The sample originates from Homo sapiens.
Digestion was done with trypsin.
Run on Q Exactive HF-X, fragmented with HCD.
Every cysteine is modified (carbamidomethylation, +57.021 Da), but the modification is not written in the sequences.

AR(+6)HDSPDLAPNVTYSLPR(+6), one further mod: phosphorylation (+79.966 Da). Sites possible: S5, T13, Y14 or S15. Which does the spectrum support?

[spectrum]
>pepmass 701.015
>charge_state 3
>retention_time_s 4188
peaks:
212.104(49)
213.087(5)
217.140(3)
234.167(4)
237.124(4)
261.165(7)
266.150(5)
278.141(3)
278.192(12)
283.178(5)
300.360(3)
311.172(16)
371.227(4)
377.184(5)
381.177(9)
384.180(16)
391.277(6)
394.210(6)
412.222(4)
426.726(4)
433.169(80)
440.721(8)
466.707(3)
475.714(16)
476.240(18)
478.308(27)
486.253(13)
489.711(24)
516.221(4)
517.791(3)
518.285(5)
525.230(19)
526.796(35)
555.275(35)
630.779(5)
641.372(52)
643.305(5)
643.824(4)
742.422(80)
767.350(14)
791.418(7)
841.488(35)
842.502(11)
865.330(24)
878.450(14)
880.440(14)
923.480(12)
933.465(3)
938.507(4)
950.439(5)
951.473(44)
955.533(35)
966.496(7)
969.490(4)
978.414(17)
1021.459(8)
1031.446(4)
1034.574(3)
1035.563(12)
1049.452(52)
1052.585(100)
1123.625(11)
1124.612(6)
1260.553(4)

Position of the modification: S5. Written out: AR(+6)HDS(ph)PDLAPNVTYSLPR(+6). Looking at b7^2+ at 433.169, y6 at 742.422 and y9 at 1052.585, the match is with S5, not with T13. b7^2+ at 433.169, y6 at 742.422 and y9 at 1052.585 will fit S5 but will not fit Y14. Compatible with b7^2+ at 433.169, y6 at 742.422 and y9 at 1052.585: S5. Not compatible: S15.

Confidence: 99%
Peak labels:
ion	m/z
internal PN	212.104
internal PD	213.087
b2-NH3	217.140
b2	234.167
y2-NH3	261.165
b5-H3PO4^2+	278.141
y2	278.192
internal PNV	311.172
b3	371.227
b7-H3PO4^2+	384.180
y3	391.277
internal PNVT	412.222
b7^2+	433.169
b8-H3PO4^2+	440.721
b9-H3PO4^2+	476.240
y4	478.308
b4	486.253
b8^2+	489.711
b9-H2O^2+	516.221
y9-H2O^2+	517.791
y9-NH3^2+	518.285
b9^2+	525.230
y9^2+	526.796
b5-H3PO4	555.275
b11^2+	630.779
y5	641.372
y6	742.422
b7-H3PO4	767.350
y7	841.488
b7	865.330
b8-H3PO4	880.440
y8-NH3	938.507
b9-H3PO4	951.473
y8	955.533
b8	978.414
a9	1021.459
b9-H2O	1031.446
y9-H2O	1034.574
y9-NH3	1035.563
b9	1049.452
y9	1052.585
y10	1123.625
b11	1260.553